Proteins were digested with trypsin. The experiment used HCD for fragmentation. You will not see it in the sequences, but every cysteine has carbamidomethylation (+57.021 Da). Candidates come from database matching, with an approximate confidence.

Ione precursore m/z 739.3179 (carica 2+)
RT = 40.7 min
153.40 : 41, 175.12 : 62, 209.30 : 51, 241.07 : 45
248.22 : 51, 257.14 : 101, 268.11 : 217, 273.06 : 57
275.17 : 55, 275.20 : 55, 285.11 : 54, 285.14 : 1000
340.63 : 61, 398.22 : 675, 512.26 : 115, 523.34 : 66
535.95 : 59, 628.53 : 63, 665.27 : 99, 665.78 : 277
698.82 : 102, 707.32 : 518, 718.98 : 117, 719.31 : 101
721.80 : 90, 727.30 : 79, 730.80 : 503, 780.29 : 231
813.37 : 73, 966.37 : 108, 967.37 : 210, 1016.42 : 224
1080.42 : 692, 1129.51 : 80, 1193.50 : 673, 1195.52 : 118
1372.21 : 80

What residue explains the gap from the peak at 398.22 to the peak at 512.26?
Peak-to-peak difference 114.04; matches asparagine (N), residue mass 114.04.

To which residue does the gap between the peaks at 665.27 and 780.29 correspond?
It works out to 115.02, which fits aspartate (D) (residue mass 115.03).

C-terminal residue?
That is arginine (R).

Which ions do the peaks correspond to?
b2	285.14
y8	1080.42
b3	398.22
y9	1193.50
precursor-CH4SO++	707.32
precursor-NH3++	730.80
y10++	665.78
y6	780.29
y8-CH4SO	1016.42
b4	512.26
y7	966.37
a2	257.14
y5	665.27
y9-CH4SO	1129.51
b6	813.37
y1	175.12

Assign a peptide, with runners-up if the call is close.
{"FHINWDNNM[+15.9949]DR": "very strong, 99%"}

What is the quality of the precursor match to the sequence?
With a calculated m/z of 739.3175, the error comes to +0.5 ppm.

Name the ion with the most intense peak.
Identity of m/z 285.14: b2 - the first 2 residues (FH), charge 1+.